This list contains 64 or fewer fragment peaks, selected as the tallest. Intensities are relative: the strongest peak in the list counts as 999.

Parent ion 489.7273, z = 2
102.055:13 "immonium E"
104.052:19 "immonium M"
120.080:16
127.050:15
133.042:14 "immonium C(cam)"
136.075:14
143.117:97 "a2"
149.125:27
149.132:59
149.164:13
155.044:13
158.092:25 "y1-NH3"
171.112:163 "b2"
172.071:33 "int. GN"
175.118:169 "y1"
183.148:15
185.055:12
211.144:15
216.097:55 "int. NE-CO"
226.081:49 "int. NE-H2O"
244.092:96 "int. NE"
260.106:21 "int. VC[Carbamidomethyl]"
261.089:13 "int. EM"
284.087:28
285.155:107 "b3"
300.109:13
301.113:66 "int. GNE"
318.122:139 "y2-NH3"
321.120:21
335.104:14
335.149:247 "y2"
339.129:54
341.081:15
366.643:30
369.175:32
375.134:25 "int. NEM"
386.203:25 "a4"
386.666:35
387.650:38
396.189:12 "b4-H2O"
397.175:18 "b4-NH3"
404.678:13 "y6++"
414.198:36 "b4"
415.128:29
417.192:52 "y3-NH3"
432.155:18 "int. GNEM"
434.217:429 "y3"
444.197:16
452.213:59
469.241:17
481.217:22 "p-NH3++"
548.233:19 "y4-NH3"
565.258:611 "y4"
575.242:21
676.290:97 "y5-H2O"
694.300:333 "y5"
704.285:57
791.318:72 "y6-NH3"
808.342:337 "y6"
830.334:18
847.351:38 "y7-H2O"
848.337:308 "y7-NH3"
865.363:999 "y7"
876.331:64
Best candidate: LGNEMVC[Carbamidomethyl]R
Estimated confidence: 0.99
Next best: none found
Monoisotopic mass: 977.4423 Da
Share of listed intensity explained: 86%
Cleavages seen: 7 of 7
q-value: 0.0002
Source protein: RPE-retinal G protein-coupled receptor (RGR, P47804)
Precursor neutral mass: 977.440 Da

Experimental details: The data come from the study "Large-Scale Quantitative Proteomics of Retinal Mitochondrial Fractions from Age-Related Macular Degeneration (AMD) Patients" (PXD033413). Organism of origin: Homo sapiens. enzyme=trypsin. Instrument | Orbitrap Fusion Lumos.